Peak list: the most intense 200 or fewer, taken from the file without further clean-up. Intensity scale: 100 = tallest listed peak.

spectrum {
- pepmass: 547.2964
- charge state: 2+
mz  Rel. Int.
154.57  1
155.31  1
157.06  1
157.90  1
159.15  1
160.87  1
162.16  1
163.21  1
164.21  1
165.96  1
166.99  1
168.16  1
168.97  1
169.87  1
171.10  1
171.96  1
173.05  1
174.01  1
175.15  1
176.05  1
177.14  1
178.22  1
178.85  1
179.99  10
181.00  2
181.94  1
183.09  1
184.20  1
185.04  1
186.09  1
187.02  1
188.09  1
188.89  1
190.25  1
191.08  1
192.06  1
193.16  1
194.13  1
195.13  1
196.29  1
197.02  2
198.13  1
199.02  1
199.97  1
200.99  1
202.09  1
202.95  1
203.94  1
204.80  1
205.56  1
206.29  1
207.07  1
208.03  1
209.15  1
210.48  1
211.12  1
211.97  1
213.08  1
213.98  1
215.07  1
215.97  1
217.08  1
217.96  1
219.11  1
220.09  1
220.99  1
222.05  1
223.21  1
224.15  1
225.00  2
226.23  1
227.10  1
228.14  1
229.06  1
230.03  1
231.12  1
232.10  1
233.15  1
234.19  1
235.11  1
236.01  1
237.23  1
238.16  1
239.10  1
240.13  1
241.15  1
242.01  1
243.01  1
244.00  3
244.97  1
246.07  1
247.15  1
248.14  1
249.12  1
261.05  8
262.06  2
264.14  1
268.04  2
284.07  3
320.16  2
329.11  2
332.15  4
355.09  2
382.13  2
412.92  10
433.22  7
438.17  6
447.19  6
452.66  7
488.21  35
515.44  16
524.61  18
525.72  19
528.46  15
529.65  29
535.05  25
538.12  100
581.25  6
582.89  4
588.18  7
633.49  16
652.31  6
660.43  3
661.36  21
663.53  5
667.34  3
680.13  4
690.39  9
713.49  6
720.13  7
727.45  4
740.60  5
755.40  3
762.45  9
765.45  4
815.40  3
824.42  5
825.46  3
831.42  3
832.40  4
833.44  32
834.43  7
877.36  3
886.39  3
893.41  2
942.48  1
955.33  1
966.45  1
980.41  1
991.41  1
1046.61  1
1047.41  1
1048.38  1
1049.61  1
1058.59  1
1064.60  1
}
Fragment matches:
y(6) 661.36
y(7) +T 762.45
y(8) +A 833.44
b(2) +IM(ox) 261.05
b(3) +A 332.15
b(4) +T 433.22
b(8) 886.39
y(8)-H2O 815.40
parent-H2O++ 538.12
y(8) iso1 834.43
Rank 1: IM(ox)ATPEQVGK(+4) (firm, 99%)
Mods: oxidation on M2 and a SILAC label on K10
Molecular formula: C46H76[2H]4N12O16S
Calculated mass: 1092.5787 Da
Bond coverage: 4 of 9
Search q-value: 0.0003
Protein: X-ray repair cross-complementing protein 6 (XRCC6, P12956)
Protein positions: 452-461
Taxon: Homo sapiens

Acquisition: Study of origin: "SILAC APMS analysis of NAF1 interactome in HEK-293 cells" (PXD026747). Sample origin: Homo sapiens. The protease here was trypsin. Run on LTQ Orbitrap Elite. Fragments were measured at unit resolution, so match them within 0.5 m/z.